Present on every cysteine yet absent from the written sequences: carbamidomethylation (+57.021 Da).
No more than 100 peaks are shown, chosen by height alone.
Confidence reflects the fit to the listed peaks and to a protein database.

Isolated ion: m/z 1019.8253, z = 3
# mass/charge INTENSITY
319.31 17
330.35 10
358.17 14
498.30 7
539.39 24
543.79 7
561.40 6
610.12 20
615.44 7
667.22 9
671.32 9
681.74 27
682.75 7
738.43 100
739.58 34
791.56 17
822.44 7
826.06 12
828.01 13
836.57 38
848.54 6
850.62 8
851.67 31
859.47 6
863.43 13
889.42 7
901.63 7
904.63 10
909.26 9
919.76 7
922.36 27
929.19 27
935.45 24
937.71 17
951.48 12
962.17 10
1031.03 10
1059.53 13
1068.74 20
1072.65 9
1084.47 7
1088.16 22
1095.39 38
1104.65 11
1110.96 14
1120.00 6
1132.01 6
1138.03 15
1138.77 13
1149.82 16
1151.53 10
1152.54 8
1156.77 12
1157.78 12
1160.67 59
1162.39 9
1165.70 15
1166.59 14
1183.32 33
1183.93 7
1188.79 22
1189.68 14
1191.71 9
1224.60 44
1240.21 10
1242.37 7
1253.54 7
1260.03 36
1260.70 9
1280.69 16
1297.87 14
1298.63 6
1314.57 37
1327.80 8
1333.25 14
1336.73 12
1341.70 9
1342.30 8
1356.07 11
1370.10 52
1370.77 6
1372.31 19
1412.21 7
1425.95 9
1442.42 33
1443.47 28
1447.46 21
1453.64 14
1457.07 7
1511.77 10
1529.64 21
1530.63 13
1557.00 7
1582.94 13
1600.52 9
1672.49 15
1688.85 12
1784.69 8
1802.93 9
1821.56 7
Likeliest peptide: NGPEYASFFAVMGASAAMVFSALGAAYGTAK
How sure: confident
Runners-up: none close
Elemental formula: C139H205N33O41S2; Monoisotopic mass: 3056.4412 Da; Intensity explained: 50%; Cleavages seen: 17 of 30; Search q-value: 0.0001; Species: Bos taurus; Observed mass: 3056.454 Da; Order not shown by the fragments: N1-Y5, A6-A10, G13-A14, F20-S21, G24-A25, T29-K31
Identified fragments: 319.31 [y3]; 358.17 [y4-H2O]; 539.39 [y5]; 561.40 [b5]; 610.12 [y6]; 738.43 [y8]; 739.58 [y8 M+1]; 836.57 [b17++]; 851.67 [y9]; 922.36 [y10]; 951.48 [b19++]; 1059.53 [b21-H2O++]; 1068.74 [b21++]; 1084.47 [b10]; 1151.53 [b23-H2O++]; 1156.77 [y12]; 1160.67 [b23++]; 1183.32 [b11]; 1224.60 [b25++]; 1240.21 [y26-H2O++]; 1260.03 [b26++]; 1314.57 [b12]; 1341.70 [b27++]; 1370.10 [b28++]; 1442.42 [b14]; 1443.47 [b14 M+1]; 1511.77 [y16-NH3 or b15-H2O]; 1529.64 [b15]; 1530.63 [b15 M+1]; 1600.52 [b16]; 1784.69 [b18-H2O]; 1802.93 [b18]

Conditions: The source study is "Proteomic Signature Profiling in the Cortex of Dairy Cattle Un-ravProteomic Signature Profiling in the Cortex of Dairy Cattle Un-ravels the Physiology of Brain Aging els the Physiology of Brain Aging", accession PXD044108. The sample under study is from Bos taurus. Conditions of this sample: material: brain cortex; health: healthy; treatment: adult (7-12 years). Peptides were generated by digestion with trypsin. Acquired on LTQ Orbitrap with CID. Expect fragment mass errors of up to 0.5 m/z.